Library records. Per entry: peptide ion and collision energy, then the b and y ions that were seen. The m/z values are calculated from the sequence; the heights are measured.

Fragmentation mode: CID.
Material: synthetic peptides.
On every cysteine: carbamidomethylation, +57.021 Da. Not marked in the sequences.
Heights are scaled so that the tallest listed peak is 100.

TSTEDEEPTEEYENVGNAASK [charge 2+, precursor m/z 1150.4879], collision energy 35
376.219 3 = y4; 490.262 3 = y5; 534.204 3 = b5
547.283 28 = y6; 646.352 9 = y7; 663.247 3 = b6
754.847 1 = y14++; 760.395 16 = y8; 792.289 15 = b7
889.342 18 = b8; 941.403 1 = y17++; 990.390 3 = b9
1005.924 1 = y18++; 1052.501 25 = y10; 1056.448 5 = y19++
1119.432 11 = b10; 1181.543 19 = y11; 1248.475 7 = b11
1310.586 6 = y12; 1411.538 9 = b12; 1508.686 100 = y14
1540.581 6 = b13; 1637.729 16 = y15; 1654.624 3 = b14
1753.692 14 = b15; 1766.771 5 = y16; 1810.714 1 = b16
1881.798 4 = y17; 1924.757 2 = b17; 1995.794 3 = b18

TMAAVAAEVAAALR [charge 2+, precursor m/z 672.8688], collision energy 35
233.095 4 = b2; 288.203 19 = y2; 304.133 7 = b3
359.240 41 = y3; 375.170 10 = b4; 430.277 100 = y4
474.238 19 = b5; 485.788 3 = y10++; 501.314 38 = y5
521.306 1 = y11++; 545.275 18 = b6; 556.825 3 = y12++
600.383 29 = y6; 616.312 17 = b7; 622.345 3 = y13++
729.425 32 = y7; 745.355 15 = b8; 800.462 52 = y8
844.423 25 = b9; 871.500 92 = y9; 915.460 58 = b10
970.568 25 = y10; 986.498 35 = b11; 1041.605 10 = y11
1057.535 23 = b12; 1112.642 15 = y12; 1170.619 21 = b13

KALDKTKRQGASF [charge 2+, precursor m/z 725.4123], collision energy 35
313.223 10 = b3; 428.250 61 = b4; 471.298 1 = b8++
509.235 5 = y5; 511.791 17 = y9++; 535.327 20 = b9++
556.345 20 = b5; 563.838 8 = b10++; 569.304 8 = y10++
599.357 43 = b11++; 625.846 48 = y11++; 642.873 28 = b12++
657.393 2 = b6; 661.365 91 = y12++; 665.337 28 = y6
785.488 20 = b7; 793.432 31 = y7; 894.479 66 = y8
941.589 20 = b8; 1022.574 100 = y9; 1069.648 2 = b9
1137.601 20 = y10; 1250.685 10 = y11; 1321.722 5 = y12

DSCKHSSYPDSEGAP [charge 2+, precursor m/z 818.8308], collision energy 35
575.231 7 = y6; 589.233 1 = b10++; 628.251 2 = b5
637.786 2 = y12++; 672.284 19 = y7; 697.270 11 = b12++
715.283 4 = b6; 725.781 6 = b13++; 761.299 100 = b14++
802.315 3 = b7; 835.347 2 = y8; 965.378 18 = b8
1062.431 1 = b9; 1146.470 1 = y11; 1177.458 6 = b10
1274.565 1 = y12; 1521.591 1 = b14

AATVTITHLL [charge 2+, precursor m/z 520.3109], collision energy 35
244.129 12 = b3; 245.186 25 = y2; 343.198 25 = b4
382.245 31 = y3; 398.222 31 = b8++; 444.245 25 = b5
449.274 44 = y8++; 454.764 100 = b9++; 483.293 69 = y4
484.792 12 = y9++; 557.329 19 = b6; 596.377 31 = y5
658.377 19 = b7; 697.424 88 = y6; 795.436 75 = b8
796.493 50 = y7; 897.540 25 = y8; 908.520 56 = b9

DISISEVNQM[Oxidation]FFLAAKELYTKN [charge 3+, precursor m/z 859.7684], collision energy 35
316.150 2 = b3; 516.266 2 = b5; 645.309 2 = b6
722.895 1 = y12++; 744.377 3 = b7; 767.393 1 = y6
796.413 2 = y13++; 917.464 33 = y15++; 966.998 33 = y16++
1031.519 22 = y17++; 1075.035 100 = y18++; 1131.577 11 = y19++
1159.075 1 = b20++; 1175.093 36 = y20++

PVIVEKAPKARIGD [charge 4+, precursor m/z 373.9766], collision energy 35
134.045 10 = y1; 191.066 22 = y2; 197.128 37 = b2
252.817 2 = y7+++; 266.148 16 = y5++; 276.496 2 = y8+++
304.150 8 = y3; 310.213 33 = b3; 319.194 20 = y9+++
321.539 49 = b9+++; 330.195 22 = y6++; 333.713 8 = b6++
345.218 82 = b10+++; 362.208 16 = y10+++; 378.722 20 = y7++
395.231 14 = y11+++; 397.252 20 = b11+++; 409.281 31 = b4
414.240 80 = y8++; 417.758 10 = b8++; 432.926 100 = y12+++
434.947 6 = b12+++; 453.954 47 = b13+++; 460.251 53 = y4
465.949 75 = y13+++; 478.288 80 = y9++; 481.805 12 = b9++
517.324 4 = b10++; 531.289 63 = y5; 538.324 10 = b5
542.809 47 = y10++; 592.343 75 = y11++; 648.885 14 = y12++
659.383 4 = y6; 666.419 2 = b6; 737.456 2 = b7
756.436 10 = y7; 827.473 4 = y8

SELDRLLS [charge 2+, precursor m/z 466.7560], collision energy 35
217.082 26 = b2; 219.134 7 = y2; 330.166 6 = b3
332.218 1 = y3; 357.693 5 = b6++; 358.719 3 = y6++
414.235 100 = b7++; 423.240 8 = y7++; 445.193 10 = b4
488.319 3 = y4; 601.294 5 = b5; 603.346 13 = y5
714.378 24 = b6; 716.430 48 = y6; 827.462 35 = b7